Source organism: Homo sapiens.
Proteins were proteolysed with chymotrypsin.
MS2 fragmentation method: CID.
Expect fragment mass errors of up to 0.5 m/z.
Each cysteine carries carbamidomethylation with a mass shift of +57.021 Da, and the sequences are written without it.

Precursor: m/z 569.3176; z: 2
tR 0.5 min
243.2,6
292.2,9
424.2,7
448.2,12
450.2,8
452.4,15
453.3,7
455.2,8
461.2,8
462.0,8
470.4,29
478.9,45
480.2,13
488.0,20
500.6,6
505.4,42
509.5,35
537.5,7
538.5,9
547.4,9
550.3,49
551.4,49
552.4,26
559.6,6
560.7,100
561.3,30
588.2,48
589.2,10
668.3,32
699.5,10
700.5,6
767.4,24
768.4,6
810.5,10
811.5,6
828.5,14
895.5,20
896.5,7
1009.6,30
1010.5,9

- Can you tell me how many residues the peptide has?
  Peptide length = 9 residues.

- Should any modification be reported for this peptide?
  No modification to report.

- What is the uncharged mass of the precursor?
  Mass (neutral) 1136.621 Da, computed as (m/z − 1.00728) × 2.

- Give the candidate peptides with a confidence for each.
  KNKVTKEQY
Confidence in the match: 99%

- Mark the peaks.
  243.2 -> b2, 292.2 -> y2-H2O, 448.2 -> y7²⁺, 452.4 -> b4-H2O, 470.4 -> b4, 478.9 -> b8²⁺, 505.4 -> y8²⁺, 550.3 -> y4-NH3, 560.7 -> precursor-H2O²⁺, 668.3 -> y5, 699.5 -> b6, 700.5 -> b6 13C, 767.4 -> y6, 768.4 -> y6 13C, 810.5 -> b7-H2O, 828.5 -> b7, 895.5 -> y7, 896.5 -> y7 13C, 1009.6 -> y8, 1010.5 -> y8 13C

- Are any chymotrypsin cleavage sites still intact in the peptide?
  No.

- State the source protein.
  Desmoglein-1 (DSG1, Q02413), residues 445 to 453.

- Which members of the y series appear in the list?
  y5, y6, y7 and y8.

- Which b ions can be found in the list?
  b2, b4, b6, b7 and b8.